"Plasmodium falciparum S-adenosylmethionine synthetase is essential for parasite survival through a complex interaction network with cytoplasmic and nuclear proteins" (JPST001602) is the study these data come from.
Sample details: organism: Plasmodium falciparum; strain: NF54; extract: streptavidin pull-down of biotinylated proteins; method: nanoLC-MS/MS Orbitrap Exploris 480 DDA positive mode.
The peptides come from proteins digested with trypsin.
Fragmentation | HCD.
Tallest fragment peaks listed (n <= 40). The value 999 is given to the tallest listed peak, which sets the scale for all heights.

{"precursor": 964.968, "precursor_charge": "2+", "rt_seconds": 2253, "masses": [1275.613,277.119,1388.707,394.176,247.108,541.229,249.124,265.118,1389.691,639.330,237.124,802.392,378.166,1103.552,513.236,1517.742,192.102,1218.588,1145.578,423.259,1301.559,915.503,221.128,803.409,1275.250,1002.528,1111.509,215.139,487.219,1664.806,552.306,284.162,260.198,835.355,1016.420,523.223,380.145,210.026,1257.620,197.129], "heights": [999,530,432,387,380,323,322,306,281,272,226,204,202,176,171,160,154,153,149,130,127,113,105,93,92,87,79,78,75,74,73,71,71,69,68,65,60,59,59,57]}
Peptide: YTFEIGDTSLYSEYIK
Estimated probability: 99%
Molecular formula: C90H129N17O30 | Theoretical neutral mass: 1927.9091 Da | Bond coverage: 12 of 15
Annotation: 221.128 is internal TF-CO, 237.124 is a2, 247.108 is b2-H2O, 249.124 is internal TF, 260.198 is y2, 265.118 is b2, 277.119 is internal FE, 378.166 is internal TFE, 380.145 is internal YSE, 394.176 is b3-H2O, 423.259 is y3, 513.236 is a4, 523.223 is b4-H2O, 541.229 is b4, 552.306 is y4, 639.330 is y5, 802.392 is y6, 1002.528 is y8, 1103.552 is y9, 1218.588 is y10, 1257.620 is y11-H2O, 1275.613 is y11, 1388.707 is y12, 1517.742 is y13, 1664.806 is y14